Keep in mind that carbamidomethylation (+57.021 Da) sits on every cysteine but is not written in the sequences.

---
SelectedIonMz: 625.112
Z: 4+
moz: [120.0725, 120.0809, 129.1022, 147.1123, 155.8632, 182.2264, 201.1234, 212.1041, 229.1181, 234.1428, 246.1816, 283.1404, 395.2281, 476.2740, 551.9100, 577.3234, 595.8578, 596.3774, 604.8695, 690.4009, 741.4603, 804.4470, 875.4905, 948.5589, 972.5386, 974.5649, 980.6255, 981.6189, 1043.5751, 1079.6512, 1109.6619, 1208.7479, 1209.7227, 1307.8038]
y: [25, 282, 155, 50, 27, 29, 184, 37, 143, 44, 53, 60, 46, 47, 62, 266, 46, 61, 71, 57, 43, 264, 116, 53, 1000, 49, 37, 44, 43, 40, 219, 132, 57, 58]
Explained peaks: 147.1123 y1, 246.1816 y2, 476.2740 y4, 577.3234 y5, 690.4009 y6, 804.4470 y7, 875.4905 y8, 972.5386 y9, 1043.5751 y10, 229.1181 b2, 741.4603 b7, 1109.6619 b11, 1208.7479 b12, 604.8695 b12 2+, 1307.8038 b13, 129.1022 y1-H2O, 595.8578 b12-H2O 2+, 201.1234 a2, 283.1404 PAN internal, 120.0809 immonium F
Best candidate: VETGILKPGTIVVFAPANITTEVK - 99%
Modified residues: none; Elemental formula: C115H193N27O34; Theoretical neutral mass: 2496.4203 Da; Intensity explained: 84%; Bonds covered: 14 of 23; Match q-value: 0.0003; Neutral mass: 2496.419 Da

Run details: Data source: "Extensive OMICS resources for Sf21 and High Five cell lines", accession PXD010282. The study's record names Spodoptera frugiperda and Trichoplusia ni. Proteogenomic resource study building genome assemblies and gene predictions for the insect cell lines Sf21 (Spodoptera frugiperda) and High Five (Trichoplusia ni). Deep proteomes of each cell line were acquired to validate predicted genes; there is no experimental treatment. Sample details: strain: High Five; material: cells; extract: tryptic peptides, high pH reversed-phase prefractionated; method: MaxQuant Andromeda peak list, HCD FTMS. Digestion was done with trypsin. Fragment m/z values are singly charged equivalents where a charge could be assigned, and as recorded otherwise.